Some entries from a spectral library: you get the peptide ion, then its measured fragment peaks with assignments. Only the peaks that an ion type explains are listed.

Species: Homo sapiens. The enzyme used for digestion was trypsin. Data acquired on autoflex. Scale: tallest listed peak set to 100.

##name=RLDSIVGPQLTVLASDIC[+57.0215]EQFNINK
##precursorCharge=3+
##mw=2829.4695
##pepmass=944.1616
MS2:
374.233 | 25 y3
483.771 | 35 b9 2+
488.283 | 60 y4
568.311 | 22 b5-NH3
581.828 | 36 b11-H2O 2+
585.332 | 39 b5
631.362 | 86 b12-H2O 2+
631.869 | 95 b12-NH3 2+
640.369 | 62 b12 2+
684.398 | 100 b6
696.916 | 63 b13 2+
723.430 | 39 b14-H2O 2+
732.425 | 55 b14 2+
732.924 | 62 b14 2+ isotope
741.428 | 19 b7
763.408 | 21 y6
776.377 | 28 y13 2+
867.441 | 21 y15-H2O 2+
890.004 | 21 b17 2+
924.451 | 25 y16-NH3 2+
1052.478 | 54 y8
1165.587 | 36 y9
1280.587 | 22 y10
1367.612 | 57 y11
1438.655 | 31 y12
1551.731 | 31 y13
Chance of being right: 99%

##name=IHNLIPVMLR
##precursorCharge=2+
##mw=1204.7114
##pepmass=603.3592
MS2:
223.154 | 5 a2
251.150 | 19 b2
337.195 | 3 a3
365.189 | 37 b3
461.249 | 7 b4-NH3
478.274 | 32 b4
538.309 | 4 y9-NH3 2+
546.819 | 45 y9 2+
563.362 | 7 a5
591.357 | 17 b5
598.337 | 8 y5-NH3
615.361 | 79 y5
728.442 | 25 y6
841.528 | 35 y7
938.542 | 7 y8-NH3
955.572 | 100 y8
Chance of being right: 99%

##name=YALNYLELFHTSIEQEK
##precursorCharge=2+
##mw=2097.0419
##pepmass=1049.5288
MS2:
387.183 | 39 y3-NH3
462.233 | 33 b4
721.351 | 100 b6-NH3
737.381 | 41 y12 2+
738.375 | 56 b6
834.423 | 42 y7
932.486 | 87 y15 2+
963.478 | 48 b8-NH3
971.467 | 46 y8
1041.014 | 44 precursor-NH3 2+
1118.535 | 67 y9
1231.633 | 75 y10
1636.825 | 33 y13
Chance of being right: 99%

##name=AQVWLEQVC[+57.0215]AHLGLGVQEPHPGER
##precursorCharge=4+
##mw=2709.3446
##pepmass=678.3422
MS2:
286.154 | 17 y2-H2O
299.166 | 33 b3
346.676 | 26 y6 2+
357.173 | 13 int EQV
402.192 | 13 y7-H2O 2+
457.251 | 28 a4
458.232 | 94 y4
466.221 | 14 y8-H2O 2+
485.248 | 22 b4
598.328 | 35 b5
619.306 | 31 y17 3+
638.325 | 24 y12 2+
661.995 | 79 y18 3+
692.345 | 59 y6
705.017 | 28 y19 3+
742.706 | 98 y20 3+
763.388 | 18 y14 2+
798.909 | 28 y15 2+
804.729 | 46 y21 3+
821.395 | 31 y7
878.924 | 45 y16 2+
928.459 | 31 y17 2+
932.431 | 16 y8-NH3
949.446 | 62 y8
1048.508 | 19 y9
1057.012 | 100 y19 2+
1113.555 | 41 y20 2+
1114.061 | 65 y20 2+ isotope
1275.637 | 15 y12
Chance of being right: 99%

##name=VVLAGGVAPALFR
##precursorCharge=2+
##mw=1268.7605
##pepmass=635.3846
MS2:
171.147 | 2 a2
199.141 | 5 b2
312.228 | 16 b3
353.216 | 2 int APAL
383.266 | 6 b4
435.272 | 2 y3
440.285 | 4 b5
471.266 | 2 y10-NH3 2+
479.784 | 2 y10 2+
506.309 | 3 y4
586.329 | 3 y5-NH3
596.382 | 3 b7
603.359 | 48 y5
674.398 | 58 y6
773.465 | 28 y7
830.485 | 42 y8
887.507 | 100 y9
958.545 | 85 y10
1071.626 | 38 y11
Chance of being right: 99%